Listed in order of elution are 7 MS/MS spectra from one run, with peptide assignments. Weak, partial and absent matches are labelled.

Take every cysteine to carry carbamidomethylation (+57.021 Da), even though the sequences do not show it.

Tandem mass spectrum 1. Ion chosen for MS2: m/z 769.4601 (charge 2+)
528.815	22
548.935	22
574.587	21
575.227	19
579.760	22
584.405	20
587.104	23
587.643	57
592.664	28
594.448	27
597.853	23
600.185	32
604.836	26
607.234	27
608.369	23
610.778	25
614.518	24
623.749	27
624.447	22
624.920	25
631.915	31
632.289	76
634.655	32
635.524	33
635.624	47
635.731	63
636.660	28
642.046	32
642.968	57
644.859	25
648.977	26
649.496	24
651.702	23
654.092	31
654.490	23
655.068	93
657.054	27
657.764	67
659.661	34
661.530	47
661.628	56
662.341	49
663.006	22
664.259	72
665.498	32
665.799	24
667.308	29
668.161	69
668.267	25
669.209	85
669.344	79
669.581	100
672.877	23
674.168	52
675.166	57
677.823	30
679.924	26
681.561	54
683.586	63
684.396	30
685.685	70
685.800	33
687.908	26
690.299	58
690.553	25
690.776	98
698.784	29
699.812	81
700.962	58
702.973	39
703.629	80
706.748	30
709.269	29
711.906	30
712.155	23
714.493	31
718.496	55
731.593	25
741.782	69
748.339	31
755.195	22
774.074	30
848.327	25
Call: unidentified

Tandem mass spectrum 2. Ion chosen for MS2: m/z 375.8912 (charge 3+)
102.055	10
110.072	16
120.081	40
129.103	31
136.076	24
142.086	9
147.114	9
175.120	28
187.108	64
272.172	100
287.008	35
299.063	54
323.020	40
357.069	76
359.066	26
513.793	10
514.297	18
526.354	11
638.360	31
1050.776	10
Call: none found

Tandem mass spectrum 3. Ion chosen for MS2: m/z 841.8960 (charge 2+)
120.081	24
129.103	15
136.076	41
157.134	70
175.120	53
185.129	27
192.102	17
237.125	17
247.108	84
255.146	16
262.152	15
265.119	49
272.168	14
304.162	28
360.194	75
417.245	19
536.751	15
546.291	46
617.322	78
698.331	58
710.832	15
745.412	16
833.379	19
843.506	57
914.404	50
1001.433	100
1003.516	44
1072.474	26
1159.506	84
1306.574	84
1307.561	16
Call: unknown

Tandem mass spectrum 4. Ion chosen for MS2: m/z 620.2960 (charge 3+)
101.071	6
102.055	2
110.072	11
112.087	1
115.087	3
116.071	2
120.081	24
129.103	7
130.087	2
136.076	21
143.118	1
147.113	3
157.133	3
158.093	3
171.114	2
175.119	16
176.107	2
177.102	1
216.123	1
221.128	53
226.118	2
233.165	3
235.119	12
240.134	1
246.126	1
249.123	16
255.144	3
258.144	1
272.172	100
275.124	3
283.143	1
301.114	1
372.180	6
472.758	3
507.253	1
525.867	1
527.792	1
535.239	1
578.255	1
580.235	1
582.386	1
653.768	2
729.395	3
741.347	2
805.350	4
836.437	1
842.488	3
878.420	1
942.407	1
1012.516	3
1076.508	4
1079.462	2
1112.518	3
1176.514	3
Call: TFYPHHPQM(ox)LGFDPR, probability 90%
Peak identities: y1 = 175.119 | y2 = 272.172 | b2 = 249.123 | b9^2 = 578.255 | y1-NH3 = 158.093 | y2-NH3 = 255.144 | y9-CH4SO = 1012.516 | a2 = 221.128 | int. LG-CO = 143.118 | int. LG = 171.114 | int. PQ = 226.118 | int. PH = 235.119 | int. HH = 275.124 | int. PHH = 372.180 | int. YPHH = 535.239 | immonium Q = 101.071 | immonium H = 110.072 | immonium R-NH3 = 112.087 | immonium F = 120.081 | immonium Y = 136.076

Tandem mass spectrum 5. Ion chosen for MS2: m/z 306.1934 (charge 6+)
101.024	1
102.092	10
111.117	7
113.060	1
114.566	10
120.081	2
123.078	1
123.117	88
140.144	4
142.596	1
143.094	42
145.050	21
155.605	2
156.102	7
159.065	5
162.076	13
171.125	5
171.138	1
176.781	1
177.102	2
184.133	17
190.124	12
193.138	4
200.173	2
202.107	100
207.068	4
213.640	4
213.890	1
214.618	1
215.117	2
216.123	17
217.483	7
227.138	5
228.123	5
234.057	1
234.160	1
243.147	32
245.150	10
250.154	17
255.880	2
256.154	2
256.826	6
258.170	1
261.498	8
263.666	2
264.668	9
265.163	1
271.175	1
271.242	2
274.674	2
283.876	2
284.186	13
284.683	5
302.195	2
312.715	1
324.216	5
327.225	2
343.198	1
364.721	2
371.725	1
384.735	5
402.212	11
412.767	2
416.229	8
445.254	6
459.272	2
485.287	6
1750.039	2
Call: unidentified

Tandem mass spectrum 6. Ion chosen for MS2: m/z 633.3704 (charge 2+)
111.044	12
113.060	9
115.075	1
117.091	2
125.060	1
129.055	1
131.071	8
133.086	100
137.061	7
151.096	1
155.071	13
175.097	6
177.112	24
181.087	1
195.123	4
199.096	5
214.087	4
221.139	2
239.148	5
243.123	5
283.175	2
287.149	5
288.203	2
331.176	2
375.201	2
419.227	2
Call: not identified

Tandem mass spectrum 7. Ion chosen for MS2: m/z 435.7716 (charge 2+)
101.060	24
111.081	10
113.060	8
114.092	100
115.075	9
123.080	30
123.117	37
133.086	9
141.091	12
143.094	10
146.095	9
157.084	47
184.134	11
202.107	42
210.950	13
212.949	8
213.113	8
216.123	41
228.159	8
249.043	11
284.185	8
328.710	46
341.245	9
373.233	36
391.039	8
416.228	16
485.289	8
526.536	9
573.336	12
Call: no reliable match

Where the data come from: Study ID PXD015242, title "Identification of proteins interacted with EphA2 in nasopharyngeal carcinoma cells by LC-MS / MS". Organism of origin: Homo sapiens. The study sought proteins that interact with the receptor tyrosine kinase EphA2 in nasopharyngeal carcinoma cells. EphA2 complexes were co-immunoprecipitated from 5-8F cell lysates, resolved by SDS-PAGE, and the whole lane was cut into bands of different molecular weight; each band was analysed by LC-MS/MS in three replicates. Recorded for this sample: strain: 5-8F nasopharyngeal carcinoma cell line; material: cell lysate; health: nasopharyngeal carcinoma; extract: anti-EphA2 co-immunoprecipitate, SDS-PAGE in-gel tryptic digest. Protein cleavage by trypsin. Mass spectrometer: Q Exactive. Fragmentation method: HCD.